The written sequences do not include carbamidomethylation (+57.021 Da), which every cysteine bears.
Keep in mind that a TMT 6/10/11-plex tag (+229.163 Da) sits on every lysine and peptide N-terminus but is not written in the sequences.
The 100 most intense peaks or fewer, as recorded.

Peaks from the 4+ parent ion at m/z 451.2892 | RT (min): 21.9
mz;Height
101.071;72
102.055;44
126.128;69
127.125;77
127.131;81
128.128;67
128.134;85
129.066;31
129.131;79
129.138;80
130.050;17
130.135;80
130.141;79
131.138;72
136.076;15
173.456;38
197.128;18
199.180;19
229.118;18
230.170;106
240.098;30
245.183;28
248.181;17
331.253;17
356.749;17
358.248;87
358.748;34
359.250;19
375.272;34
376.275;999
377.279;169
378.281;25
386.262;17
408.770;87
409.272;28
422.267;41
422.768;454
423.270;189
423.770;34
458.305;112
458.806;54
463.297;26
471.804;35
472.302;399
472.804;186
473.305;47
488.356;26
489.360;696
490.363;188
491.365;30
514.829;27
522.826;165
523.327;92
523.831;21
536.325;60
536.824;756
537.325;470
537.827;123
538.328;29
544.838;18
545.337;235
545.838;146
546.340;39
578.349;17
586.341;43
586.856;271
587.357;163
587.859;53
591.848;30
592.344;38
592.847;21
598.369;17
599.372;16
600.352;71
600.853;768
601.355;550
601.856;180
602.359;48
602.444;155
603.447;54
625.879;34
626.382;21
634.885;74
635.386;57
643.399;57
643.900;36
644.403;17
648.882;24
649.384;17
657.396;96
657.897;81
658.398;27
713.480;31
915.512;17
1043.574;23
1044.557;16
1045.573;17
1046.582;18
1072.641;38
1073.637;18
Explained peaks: y1 376.275, y2 489.360, y2++ 245.183, y3 602.444, b2++ 358.248, b3++ 422.768, b4++ 472.302, b5 1072.641, b5++ 536.824, b6++ 600.853, b7++ 657.396, y4-NH3 713.480, b4-H2O++ 463.297, b6-H2O++ 591.848, b6-NH3++ 592.344, b7-NH3++ 648.882, internal EV 229.118, Imm-Q 101.071, Imm-E 102.055, cleaved tag 230.170, reporter 126.128, reporter 127.125, reporter 127.131, reporter 128.128, reporter 128.134, reporter 129.131, reporter 129.138, reporter 130.135, reporter 130.141, reporter 131.138, b2++ isotope 358.748, b2++ 2nd isotope 359.250, y1 isotope 377.279, y1 2nd isotope 378.281, b3++ isotope 423.270, b3++ 2nd isotope 423.770, b4++ isotope 472.804, b4++ 2nd isotope 473.305, y2 isotope 490.363, y2 2nd isotope 491.365, b5++ isotope 537.325, b5++ 2nd isotope 537.827, b5++ 3rd isotope 538.328, b6-NH3++ isotope 592.847, b6++ isotope 601.355, b6++ 2nd isotope 601.856, b6++ 3rd isotope 602.359, y3 isotope 603.447, b7-NH3++ isotope 649.384, b7++ isotope 657.897, b7++ 2nd isotope 658.398, b5 isotope 1073.637
Peptide matches:
1. QKEVEQLIK [firm]
Elemental formula: C73[13C]12H147N16[15N]3O22; Bonds covered: 7 of 8; Source protein: Proteasome subunit alpha type-4 (PSMA4, P25789); Location: 230-238; Protein's organism: Homo sapiens

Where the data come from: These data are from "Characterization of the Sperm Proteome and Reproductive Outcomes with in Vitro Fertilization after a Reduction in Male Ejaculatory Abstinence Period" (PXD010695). Source species: Homo sapiens. The sample: material: sperm from semen; clinical group: normal. Protein digestion was performed with trypsin. Peptides were fragmented with HCD and the spectra were recorded on Orbitrap Fusion.